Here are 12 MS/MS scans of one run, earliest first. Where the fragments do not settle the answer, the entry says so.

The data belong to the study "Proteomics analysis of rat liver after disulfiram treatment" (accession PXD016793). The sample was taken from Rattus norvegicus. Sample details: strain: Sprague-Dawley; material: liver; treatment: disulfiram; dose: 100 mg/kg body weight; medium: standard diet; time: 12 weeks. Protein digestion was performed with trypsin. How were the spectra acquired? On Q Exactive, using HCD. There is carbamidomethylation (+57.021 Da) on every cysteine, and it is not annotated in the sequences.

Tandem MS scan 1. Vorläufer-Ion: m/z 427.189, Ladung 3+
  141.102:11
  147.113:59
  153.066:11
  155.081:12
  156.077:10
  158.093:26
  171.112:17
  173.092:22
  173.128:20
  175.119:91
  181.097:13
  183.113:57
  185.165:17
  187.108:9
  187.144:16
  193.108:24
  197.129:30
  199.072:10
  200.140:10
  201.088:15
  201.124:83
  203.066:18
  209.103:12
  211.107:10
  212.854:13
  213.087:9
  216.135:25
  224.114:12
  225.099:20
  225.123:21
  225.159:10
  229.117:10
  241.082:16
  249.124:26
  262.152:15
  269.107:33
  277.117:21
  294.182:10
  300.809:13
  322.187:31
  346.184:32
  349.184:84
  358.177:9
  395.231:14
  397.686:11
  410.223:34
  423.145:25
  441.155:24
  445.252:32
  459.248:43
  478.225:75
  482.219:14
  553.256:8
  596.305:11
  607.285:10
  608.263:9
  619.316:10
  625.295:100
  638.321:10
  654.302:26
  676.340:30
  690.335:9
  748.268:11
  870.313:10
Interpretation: unknown
Measured neutral mass: 1278.545 Da

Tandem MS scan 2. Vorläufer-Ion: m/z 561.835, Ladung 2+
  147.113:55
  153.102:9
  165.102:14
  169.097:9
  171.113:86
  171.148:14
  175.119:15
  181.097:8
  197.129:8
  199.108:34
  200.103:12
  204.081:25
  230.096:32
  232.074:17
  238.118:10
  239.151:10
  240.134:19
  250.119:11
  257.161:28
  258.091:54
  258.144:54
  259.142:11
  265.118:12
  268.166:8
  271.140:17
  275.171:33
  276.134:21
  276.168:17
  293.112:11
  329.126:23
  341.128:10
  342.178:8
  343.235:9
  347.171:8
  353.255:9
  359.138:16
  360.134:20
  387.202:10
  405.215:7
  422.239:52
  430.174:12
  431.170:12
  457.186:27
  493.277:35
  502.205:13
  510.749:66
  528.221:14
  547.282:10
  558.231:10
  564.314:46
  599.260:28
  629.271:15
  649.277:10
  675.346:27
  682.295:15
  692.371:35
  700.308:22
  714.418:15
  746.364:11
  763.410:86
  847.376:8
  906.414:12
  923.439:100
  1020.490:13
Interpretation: unassigned
Measured neutral mass: 1121.655 Da

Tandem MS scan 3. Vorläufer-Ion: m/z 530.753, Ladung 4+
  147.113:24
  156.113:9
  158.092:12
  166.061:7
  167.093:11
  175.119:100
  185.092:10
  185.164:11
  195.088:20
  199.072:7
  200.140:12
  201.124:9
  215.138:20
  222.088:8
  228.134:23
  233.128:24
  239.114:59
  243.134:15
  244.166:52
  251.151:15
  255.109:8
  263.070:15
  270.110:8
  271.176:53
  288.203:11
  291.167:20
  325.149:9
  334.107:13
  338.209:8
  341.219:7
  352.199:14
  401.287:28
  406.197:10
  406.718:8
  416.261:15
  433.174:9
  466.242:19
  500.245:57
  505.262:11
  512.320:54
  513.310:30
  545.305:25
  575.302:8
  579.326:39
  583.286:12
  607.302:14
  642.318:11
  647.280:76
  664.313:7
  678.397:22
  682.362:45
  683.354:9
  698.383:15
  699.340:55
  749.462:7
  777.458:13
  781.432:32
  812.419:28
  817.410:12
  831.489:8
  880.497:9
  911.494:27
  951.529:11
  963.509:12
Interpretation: DRLDM(ox)PYM(ox)DAVVHEIQR (0.99)
Mods: oxidation on M5 and oxidation on M8 | Protein match: Cytochrome P450 2E1 (Cyp2e1, P05182) | Location: 343-359 | Measured neutral mass: 2118.983 Da | Residues the ladder does not order: D1-D4, P6-Y7, M8-D9, I15-Q16
Peak labels:
158.092 y1-NH3
175.119 y1
255.109 b2-NH3
334.107 int(M(ox)DA)
416.261 y3
433.174 int(M(ox)DAV)
500.245 b4
545.305 y4
575.302 y10-CH4SO++
583.286 b5-CH4SO
607.302 y10++
647.280 b5
682.362 y5
781.432 y6
880.497 y7
951.529 y8

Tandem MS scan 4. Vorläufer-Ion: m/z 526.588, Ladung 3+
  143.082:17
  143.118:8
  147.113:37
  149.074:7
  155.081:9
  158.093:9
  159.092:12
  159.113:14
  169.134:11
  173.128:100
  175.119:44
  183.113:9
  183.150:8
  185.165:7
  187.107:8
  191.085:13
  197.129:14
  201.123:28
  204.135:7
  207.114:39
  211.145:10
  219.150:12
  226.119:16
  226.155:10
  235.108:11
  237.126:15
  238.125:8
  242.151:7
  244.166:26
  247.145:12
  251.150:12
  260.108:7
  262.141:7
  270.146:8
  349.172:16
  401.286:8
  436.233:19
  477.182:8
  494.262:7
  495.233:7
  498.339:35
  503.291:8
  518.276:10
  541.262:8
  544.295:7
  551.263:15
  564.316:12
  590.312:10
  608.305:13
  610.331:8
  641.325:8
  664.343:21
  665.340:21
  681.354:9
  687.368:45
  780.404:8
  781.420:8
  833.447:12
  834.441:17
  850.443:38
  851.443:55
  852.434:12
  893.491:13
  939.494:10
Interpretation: MQVM(ox)THFPGAISDK (0.85)
Mods: oxidation on M4 | Protein match: D-beta-hydroxybutyrate dehydrogenase, mitochondrial (Bdh1, P29147) | Location: 326-339 | Measured neutral mass: 1576.742 Da | Residues the ladder does not order: M1-Q2, V3-H6, G9-I11
Peak labels:
147.113 y1
260.108 b2
262.141 y2
349.172 y3
590.312 y6
687.368 y7
834.441 y8

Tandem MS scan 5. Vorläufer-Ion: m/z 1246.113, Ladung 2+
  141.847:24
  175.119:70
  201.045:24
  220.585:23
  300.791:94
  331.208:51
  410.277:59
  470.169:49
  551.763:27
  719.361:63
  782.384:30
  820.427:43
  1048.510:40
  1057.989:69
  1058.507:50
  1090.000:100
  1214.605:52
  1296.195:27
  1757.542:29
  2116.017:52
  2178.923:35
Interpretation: ALKPPCDLSM(ox)QSVEVTGTTEGVR (0.90)
Mods: oxidation on M10 | Protein match: Long-chain-fatty-acid--CoA ligase 1 (Acsl1, P18163) | Location: 50-72 | Measured neutral mass: 2490.211 Da | Residues the ladder does not order: A1-K3, P5-D7, L8-V13, E14-V15, G17-E20, G21-V22
Peak labels:
175.119 y1
331.208 y3
410.277 b4
470.169 int(PPCD)
719.361 y7
782.384 b7
820.427 y8
1048.510 y10
1090.000 y20++

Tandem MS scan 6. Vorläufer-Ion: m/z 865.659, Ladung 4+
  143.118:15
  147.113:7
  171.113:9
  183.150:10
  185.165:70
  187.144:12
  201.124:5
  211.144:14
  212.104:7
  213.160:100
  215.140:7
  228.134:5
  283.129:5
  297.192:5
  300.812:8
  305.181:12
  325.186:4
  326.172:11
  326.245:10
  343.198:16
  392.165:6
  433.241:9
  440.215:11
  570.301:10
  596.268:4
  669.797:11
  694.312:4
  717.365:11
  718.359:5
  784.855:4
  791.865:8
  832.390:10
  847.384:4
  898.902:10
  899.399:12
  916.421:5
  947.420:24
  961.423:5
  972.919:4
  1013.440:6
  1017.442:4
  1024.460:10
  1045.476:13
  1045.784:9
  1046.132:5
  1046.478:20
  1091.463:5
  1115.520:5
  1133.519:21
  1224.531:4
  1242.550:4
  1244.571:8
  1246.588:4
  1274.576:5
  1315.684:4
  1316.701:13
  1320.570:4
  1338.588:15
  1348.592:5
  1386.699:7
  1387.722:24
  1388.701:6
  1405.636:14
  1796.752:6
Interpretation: LVLPGGIDTHTHM(ox)QFPFM(ox)GSQSVDDFHQGTK (0.99)
Mods: oxidation on M13 and oxidation on M18 | Protein match: Dihydropyrimidinase (Dpys, Q63150) | Location: 58-88 | Measured neutral mass: 3458.607 Da | Residues the ladder does not order: L1-V2, P4-M13, Q14-F15, P16-M18, S20-Q21, G29-T30
Peak labels:
143.118 int(GI-CO)
147.113 y1
171.113 int(GI)
183.150 int(LP-CO)
185.165 a2
211.144 int(LP)
212.104 int(PGG)
213.160 b2
228.134 int(GGI)
305.181 y3
325.186 int(LPGG)
326.245 b3
392.165 int(PFM(ox))
433.241 y4
440.215 int(PGGID)
570.301 y5
694.312 y13-H2O++
717.365 y6
832.390 y7
898.902 y16++
899.399 y16++ iso1
947.420 y8
1045.476 y28+++
1046.478 y9
1115.520 y10-H2O
1133.519 y10
1244.571 y11-NH3
1348.592 y12
1388.701 b13
1405.636 y13

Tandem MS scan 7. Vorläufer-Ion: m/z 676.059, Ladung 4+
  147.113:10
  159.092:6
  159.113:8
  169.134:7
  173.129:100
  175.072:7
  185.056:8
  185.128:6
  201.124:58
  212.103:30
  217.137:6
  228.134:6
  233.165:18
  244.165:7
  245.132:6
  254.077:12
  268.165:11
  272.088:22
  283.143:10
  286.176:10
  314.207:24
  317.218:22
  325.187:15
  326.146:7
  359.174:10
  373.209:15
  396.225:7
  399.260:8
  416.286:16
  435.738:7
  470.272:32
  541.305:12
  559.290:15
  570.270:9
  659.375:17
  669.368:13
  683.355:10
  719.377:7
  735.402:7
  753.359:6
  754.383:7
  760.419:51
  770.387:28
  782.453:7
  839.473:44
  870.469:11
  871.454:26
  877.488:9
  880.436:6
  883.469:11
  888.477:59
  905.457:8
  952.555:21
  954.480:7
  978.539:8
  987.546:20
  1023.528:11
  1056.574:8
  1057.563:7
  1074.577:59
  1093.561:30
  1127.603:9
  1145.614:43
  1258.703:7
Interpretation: DSSLGGDYM(ox)GVHPM(ox)GLFWSMKPEK (0.60)
Measured neutral mass: 2700.207 Da
Peak labels:
147.113 y1
159.092 imm W
175.072 a2
185.056 b2-H2O
272.088 b3-H2O
373.209 y3
719.377 y6
880.436 y15++
905.457 y7
Another precursor seems to contribute: TVLMNPNIASVQTNEVGLK, 3+, precursor 676.70. Ions: b2 201.124, b3 314.207, y3 317.218, y4 416.286, b5 559.290, y6 659.375, y7 760.419, b7 770.387, b8 883.469, y8 888.477, y9 987.546, y10 1074.577, y11 1145.614, y12 1258.703

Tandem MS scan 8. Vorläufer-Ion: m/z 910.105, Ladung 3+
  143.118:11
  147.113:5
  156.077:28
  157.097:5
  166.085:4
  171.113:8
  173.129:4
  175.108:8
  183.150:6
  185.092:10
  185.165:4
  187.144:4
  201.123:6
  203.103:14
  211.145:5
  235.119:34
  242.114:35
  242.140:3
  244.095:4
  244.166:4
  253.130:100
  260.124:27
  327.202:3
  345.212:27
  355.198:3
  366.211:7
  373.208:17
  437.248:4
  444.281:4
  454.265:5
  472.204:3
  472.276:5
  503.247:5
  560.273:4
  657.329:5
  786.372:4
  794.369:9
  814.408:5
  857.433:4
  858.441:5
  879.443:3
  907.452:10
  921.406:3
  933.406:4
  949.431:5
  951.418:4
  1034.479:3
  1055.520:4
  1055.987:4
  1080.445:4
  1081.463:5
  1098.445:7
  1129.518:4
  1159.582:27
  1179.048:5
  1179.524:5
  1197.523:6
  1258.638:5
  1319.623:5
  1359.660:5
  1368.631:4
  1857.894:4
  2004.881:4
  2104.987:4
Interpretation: unassigned
Measured neutral mass: 2727.293 Da

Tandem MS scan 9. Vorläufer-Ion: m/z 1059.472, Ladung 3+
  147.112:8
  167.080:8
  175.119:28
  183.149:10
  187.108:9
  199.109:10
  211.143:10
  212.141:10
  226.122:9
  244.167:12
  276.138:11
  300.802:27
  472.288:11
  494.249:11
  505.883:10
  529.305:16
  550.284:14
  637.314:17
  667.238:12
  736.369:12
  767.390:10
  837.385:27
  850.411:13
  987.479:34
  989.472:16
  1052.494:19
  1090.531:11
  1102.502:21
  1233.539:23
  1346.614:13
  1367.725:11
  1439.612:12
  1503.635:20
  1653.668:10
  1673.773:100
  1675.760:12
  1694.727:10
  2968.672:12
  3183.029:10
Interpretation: M(ox)KENCMTNYTTIPTEIMDHNVSPFMR (0.70) / MKENCM(ox)TNYTTIPTEIMDHNVSPFMR (0.20)
Protein match: Sulfotransferase 1A1 (Sult1a1, P17988) | Location: 228-253 | Measured neutral mass: 3175.394 Da
Peak labels for the first candidate:
175.119 y1
183.149 int(IP-CO)
187.108 int(VS)
199.109 int(PT)
211.143 int(IP)
212.141 b2-CH4SO
276.138 b2
494.249 y8++
550.284 y4
637.314 y5
736.369 y6
837.385 y14++
850.411 y7
987.479 y8
1102.502 y9
1233.539 y10
1346.614 y11
1503.635 b12
1673.773 y14

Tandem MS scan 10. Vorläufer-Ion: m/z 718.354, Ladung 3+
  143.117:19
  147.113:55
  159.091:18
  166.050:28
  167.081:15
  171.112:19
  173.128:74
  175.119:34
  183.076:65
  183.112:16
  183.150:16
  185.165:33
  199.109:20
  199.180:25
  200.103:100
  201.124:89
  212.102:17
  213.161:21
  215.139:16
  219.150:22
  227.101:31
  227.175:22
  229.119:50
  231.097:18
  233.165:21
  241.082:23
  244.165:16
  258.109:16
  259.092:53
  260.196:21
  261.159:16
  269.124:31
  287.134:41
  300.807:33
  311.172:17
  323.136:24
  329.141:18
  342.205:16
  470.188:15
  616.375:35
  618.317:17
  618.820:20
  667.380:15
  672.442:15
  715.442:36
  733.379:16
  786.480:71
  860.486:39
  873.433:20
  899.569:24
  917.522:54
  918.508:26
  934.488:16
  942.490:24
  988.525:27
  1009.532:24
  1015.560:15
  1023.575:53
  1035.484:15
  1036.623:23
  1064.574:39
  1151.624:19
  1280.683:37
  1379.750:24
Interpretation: none found
Measured neutral mass: 2152.040 Da

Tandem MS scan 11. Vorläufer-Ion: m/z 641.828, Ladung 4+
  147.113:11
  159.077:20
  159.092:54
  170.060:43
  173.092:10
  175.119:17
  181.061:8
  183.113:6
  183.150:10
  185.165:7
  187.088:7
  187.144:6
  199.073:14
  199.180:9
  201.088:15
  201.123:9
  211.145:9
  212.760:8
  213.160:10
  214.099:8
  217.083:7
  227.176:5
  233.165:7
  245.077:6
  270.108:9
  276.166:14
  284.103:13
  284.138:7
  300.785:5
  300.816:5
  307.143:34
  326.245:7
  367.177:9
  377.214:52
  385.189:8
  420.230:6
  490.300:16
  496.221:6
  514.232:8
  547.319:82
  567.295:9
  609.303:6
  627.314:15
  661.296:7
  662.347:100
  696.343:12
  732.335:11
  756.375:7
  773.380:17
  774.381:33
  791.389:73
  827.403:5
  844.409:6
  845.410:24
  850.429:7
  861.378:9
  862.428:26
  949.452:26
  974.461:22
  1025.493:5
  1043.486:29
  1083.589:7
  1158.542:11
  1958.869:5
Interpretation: WNFDNRPLILHGEYIEFICK (0.90)
Mods: only the fixed ones | Protein match: Coagulation factor XIII B chain (F13b, B1H260) | Location: 598-617 | Measured neutral mass: 2563.283 Da | Residues the ladder does not order: W1-L8, I9-H11, G12-I15
Peak labels:
147.113 y1
159.092 imm W
284.103 b2-NH3
307.143 y2
420.230 y3
567.295 y4
696.343 y5
1025.493 b8-H2O
1043.486 b8
1158.542 y9
Another precursor seems to contribute: LPWTEFAESAEDGLTTR, 3+, precursor 641.64. Ions: y1 175.119, b2 211.145, y2 276.166, y3 377.214, y4 490.300, y5 547.319, b5 627.314, y6 662.347, b6 774.381, y7 791.389, y8 862.428, y9 949.452, b8 974.461

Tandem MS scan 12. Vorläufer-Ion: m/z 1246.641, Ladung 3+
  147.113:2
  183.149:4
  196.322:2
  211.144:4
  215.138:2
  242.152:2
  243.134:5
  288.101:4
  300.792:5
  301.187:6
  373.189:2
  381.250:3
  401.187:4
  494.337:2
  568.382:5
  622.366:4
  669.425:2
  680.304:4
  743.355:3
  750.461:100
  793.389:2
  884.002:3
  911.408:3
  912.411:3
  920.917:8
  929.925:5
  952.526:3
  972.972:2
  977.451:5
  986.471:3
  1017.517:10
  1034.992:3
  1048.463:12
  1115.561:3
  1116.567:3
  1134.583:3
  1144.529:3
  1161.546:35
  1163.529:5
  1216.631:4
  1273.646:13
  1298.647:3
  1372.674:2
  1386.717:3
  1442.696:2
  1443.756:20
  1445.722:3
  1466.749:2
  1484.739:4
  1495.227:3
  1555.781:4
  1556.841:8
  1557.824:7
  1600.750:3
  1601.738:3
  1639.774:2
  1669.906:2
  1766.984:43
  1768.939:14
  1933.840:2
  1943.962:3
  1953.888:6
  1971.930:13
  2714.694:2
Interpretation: (ac)-MNLSTANHHIPLNDGNSIPIIGLGTYSDPRPVPGK (0.99)
Mods: acetylation on the N-terminus | Protein match: Aldo-keto reductase family 1 member D1 (Akr1d1, P31210) | Location: 1-35 | Measured neutral mass: 3736.901 Da | Residues the ladder does not order: M1-N2, S4-H8, P11-D14, G15-S17, G22-L23, T25-Y26, S27-D28, P29-V32, P33-G34
Peak labels:
147.113 y1
183.149 int(IP-CO)
211.144 int(IP)
288.101 b2
301.187 y3
373.189 a3
381.250 int(PIIG)
401.187 b3
494.337 int(PIIGL)
750.461 y7
884.002 y17++
911.408 b8
912.411 b8 iso1
920.917 b17-H2O++
929.925 b17++
952.526 y9
977.451 b18-H2O++
986.471 b18++
1034.992 b19++
1048.463 b9
1144.529 b10-NH3
1161.546 b10
1216.631 y11
1273.646 y12
1443.756 y14
1556.841 y15
1600.750 b14
1639.774 b15-H2O
1669.906 y16
1766.984 y17
1971.930 b18